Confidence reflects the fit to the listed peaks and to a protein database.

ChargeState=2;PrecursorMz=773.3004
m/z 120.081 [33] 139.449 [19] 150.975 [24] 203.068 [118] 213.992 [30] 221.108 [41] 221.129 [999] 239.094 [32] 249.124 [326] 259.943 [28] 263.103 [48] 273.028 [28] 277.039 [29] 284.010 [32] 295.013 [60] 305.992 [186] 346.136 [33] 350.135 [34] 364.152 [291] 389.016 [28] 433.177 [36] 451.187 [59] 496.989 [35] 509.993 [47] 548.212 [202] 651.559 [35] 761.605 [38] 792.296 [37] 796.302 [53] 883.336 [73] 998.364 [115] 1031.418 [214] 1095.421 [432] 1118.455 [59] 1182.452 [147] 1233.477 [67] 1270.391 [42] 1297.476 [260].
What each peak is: 221.129 a2; 1095.421 y9; 249.124 b2; 364.152 b3; 1297.476 y11; 1031.418 y9-CH4SO; 548.212 y9 2+; 1182.452 y10; 203.068 internal DS; 998.364 y8; 883.336 y7; 1233.477 y11-CH4SO; 1118.455 y10-CH4SO; 451.187 b4; 796.302 y6; 263.103 internal FD; 433.177 b4-H2O; 350.135 internal FDS; 120.081 immonium F; 346.136 b3-H2O
Sequence: TFDSPDSDEEEM(ox)K
Confidence: 99%
Chemical formula: C62H92N14O30S; Theoretical neutral mass: 1544.5824 Da; Precursor error: +2.5 ppm; Explained intensity: 82%; Protein: Uncharacterized protein C19orf44 (C19orf44, Q9H6X5); Organism: Homo sapiens; Observed mass: 1544.586 Da

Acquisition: Sample organism: Homo sapiens. Digestion protease: trypsin. MS2 fragmentation method: HCD.